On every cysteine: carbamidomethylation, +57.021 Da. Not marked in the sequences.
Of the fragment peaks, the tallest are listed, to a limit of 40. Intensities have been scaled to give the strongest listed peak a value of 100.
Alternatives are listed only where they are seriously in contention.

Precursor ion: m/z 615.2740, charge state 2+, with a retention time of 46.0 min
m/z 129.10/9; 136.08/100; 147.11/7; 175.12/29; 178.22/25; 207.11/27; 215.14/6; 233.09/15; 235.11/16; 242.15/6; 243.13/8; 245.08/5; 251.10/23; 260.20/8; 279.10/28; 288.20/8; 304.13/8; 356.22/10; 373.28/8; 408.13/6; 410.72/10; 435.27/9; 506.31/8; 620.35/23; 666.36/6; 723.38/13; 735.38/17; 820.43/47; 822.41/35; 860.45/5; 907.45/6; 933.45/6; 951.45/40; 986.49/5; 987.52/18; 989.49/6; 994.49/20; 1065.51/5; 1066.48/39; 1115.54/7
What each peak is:
m/z 175.12: y1 +R
m/z 288.20: y2 +I
m/z 435.27: y3 +F
m/z 506.31: y4 +A
m/z 620.35: y5 +N
m/z 735.38: y6 +D
m/z 822.41: y7 +S
m/z 951.45: y8 +E
m/z 1066.48: y9 +D
m/z 279.10: b2 +YD
m/z 251.10: a2
m/z 245.08: int(DE)
m/z 136.08: imm(Y)
ID: YDESDNAFIR
P(correct): 0.99
Precursor error: -2.1 ppm
Explained intensity: 54%
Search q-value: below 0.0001
Protein match: Mitochondrial import inner membrane translocase subunit TIM44 (TIMM44, O43615)
Organism: Homo sapiens
Precursor neutral mass: 1228.533 Da
Order not shown by the fragments: none

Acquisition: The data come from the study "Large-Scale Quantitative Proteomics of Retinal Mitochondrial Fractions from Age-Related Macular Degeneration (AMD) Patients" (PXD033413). Sample organism: Homo sapiens. Experimental condition: material: retinal pigment epithelium, organelle-enriched fraction; clinical group: no AMD (Minnesota Grading System stage 1). Digested with trypsin. Mass spectrometer: Orbitrap Fusion Lumos.